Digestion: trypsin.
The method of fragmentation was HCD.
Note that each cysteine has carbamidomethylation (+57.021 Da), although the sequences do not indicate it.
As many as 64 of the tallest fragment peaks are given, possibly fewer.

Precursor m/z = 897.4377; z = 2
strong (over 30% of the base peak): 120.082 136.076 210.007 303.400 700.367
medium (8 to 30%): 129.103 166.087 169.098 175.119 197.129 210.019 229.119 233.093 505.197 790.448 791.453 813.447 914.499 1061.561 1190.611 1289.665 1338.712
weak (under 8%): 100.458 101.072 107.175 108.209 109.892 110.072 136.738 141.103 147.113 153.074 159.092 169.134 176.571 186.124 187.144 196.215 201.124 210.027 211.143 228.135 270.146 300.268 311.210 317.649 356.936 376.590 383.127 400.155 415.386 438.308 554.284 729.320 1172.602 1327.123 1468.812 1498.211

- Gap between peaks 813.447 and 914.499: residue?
  gap=101.052; residue=threonine (T); residue mass=101.048

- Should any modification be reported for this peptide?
  Yes, record oxidation on M4.

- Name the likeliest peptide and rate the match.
  LDEM[+15.9949]VEFTLPGLEER (confidence 0.99)

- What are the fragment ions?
  F immonium	120.082
y1	175.119
a2	201.124
b2	229.119
b4	505.197
y6	700.367
y7	813.447
y8	914.499
y9	1061.561
y10-H2O	1172.602
y10	1190.611
y11	1289.665

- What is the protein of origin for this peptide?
  ATPase family AAA domain-containing protein 3A homolog (bor, Q9VEX6), residues 473 to 487.

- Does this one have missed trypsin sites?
  Missed sites: 0.

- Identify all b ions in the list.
  b2 and b4.